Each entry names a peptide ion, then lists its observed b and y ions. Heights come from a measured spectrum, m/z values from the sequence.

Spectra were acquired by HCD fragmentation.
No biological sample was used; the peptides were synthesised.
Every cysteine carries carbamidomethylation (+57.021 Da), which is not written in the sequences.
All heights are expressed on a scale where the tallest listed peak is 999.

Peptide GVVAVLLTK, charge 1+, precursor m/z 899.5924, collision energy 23
327.203	200	b4
361.245	260	y3
426.271	480	b5
474.329	410	y4
539.355	999	b6
573.397	110	y5
644.434	120	y6
652.439	879	b7
743.503	70	y7
753.487	639	b8

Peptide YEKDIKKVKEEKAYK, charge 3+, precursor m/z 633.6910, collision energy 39
147.113	999	y1
293.113	340	b2
310.176	749	y2
381.213	529	y3
509.308	360	y4
536.235	509	b4
561.830	150	y9 2+
638.351	370	y5
739.932	300	y12 2+
767.393	390	y6
803.980	270	y13 2+
895.488	529	y7
994.557	460	y8
1122.652	340	y9

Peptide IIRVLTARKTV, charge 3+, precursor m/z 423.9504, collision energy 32
118.086	120	y1
192.142	20	b3 2+
219.134	50	y2
227.175	30	b2
241.676	30	b4 2+
338.211	20	y6 2+
347.229	20	y3
383.277	130	b3
462.311	50	b8 2+
482.345	160	b4
503.330	50	y4
522.338	210	y9 2+
526.359	330	b9 2+
574.367	150	y5
576.882	70	b10 2+
578.880	999	y10 2+
595.429	90	b5
675.415	290	y6
696.477	20	b6
788.499	70	y7
887.567	40	y8

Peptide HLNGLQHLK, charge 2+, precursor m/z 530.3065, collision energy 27
147.113	160	y1
251.150	789	b2
260.197	170	y2
365.193	40	b3
397.256	130	y3
400.712	599	b7 2+
457.254	420	b8 2+
461.777	70	y8 2+
525.314	20	y4
535.299	60	b5
663.357	290	b6
695.420	130	y6
800.416	210	b7
809.463	999	y7
913.500	90	b8
922.547	330	y8

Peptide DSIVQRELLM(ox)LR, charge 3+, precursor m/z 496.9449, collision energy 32
175.119	80	y1
203.066	90	b2
288.203	20	y2
316.150	40	b3
435.238	40	y3
473.779	60	y7 2+
537.808	320	y8 2+
548.323	70	y4
587.342	999	y9 2+
643.884	360	y10 2+
661.407	20	y5
687.400	40	y11 2+
790.449	10	y6
828.421	20	b7

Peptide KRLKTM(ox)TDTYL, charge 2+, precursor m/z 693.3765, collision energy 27
285.203	25	b2
295.165	114	y2
396.213	63	y3
438.260	13	b7 2+
495.774	202	b8 2+
526.382	76	b4
546.298	316	b9 2+
627.430	25	b5
627.829	999	b10 2+
629.329	38	y10 2+
774.465	38	b6
875.513	25	b7
990.540	126	b8
1091.588	51	b9
1101.550	25	y9

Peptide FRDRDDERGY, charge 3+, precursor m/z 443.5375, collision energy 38
182.081	180	y1
239.103	130	y2
288.156	230	b4 2+
304.177	230	b2
345.670	480	b5 2+
395.204	180	y3
403.183	859	b6 2+
419.204	330	b3
455.704	360	y7 2+
467.704	110	b7 2+
513.218	320	y8 2+
524.246	999	y4
639.273	250	y5
754.300	110	y6

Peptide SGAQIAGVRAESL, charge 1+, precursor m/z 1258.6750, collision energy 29
344.156	190	b4
457.241	180	b5
528.278	180	b6
575.315	80	y5
585.299	120	b7
684.367	260	b8
731.405	110	y7
802.442	110	y8
840.469	500	b9
911.506	110	b10
915.526	100	y9
1040.548	999	b11
1127.580	240	b12

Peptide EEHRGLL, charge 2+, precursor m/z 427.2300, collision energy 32
132.102	450	y1
245.186	40	y2
259.092	50	b2
276.630	20	b4 2+
298.187	629	y5 2+
305.141	120	b5 2+
361.683	460	b6 2+
362.709	80	y6 2+
396.151	30	b3
458.309	500	y4
552.253	40	b4
595.367	999	y5
609.274	130	b5
722.358	190	b6
724.410	180	y6